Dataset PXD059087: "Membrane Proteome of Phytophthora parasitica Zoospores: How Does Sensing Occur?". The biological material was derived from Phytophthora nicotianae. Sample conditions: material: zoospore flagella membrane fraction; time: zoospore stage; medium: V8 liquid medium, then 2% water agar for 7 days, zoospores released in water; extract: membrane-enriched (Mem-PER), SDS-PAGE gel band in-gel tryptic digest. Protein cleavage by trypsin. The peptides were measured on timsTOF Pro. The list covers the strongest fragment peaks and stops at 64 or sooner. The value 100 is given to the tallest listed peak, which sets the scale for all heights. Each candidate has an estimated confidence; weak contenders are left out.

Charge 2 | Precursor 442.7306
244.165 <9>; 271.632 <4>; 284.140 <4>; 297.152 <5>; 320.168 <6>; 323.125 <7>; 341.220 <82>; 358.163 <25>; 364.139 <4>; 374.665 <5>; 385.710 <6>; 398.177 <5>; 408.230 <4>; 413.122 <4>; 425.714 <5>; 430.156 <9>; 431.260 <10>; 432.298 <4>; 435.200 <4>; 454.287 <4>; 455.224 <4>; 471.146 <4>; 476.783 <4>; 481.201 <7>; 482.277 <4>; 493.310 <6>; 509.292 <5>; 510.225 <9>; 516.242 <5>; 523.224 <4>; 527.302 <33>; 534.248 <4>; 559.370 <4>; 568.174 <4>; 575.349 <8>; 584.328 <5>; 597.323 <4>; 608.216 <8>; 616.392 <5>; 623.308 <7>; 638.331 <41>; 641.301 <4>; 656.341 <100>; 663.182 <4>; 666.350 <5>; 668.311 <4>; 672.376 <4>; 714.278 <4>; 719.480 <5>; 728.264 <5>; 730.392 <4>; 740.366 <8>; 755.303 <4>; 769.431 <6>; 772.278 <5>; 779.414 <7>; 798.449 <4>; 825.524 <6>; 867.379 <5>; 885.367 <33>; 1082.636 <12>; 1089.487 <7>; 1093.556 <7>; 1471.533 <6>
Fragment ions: y2 (244.165), y3 (341.220), y4 (527.302), y5 (656.341), y6 (769.431), b3 (358.163), b5 (641.301), y4-H2O (509.292), y5-H2O (638.331), y5-NH3++ (320.168), int. WP (284.140)
Call: DLEWPPK
Confidence: 99%
Could also be: none close
Modifications: none | Monoisotopic mass: 883.4440 Da | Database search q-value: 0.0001 | Precursor neutral mass: 883.447 Da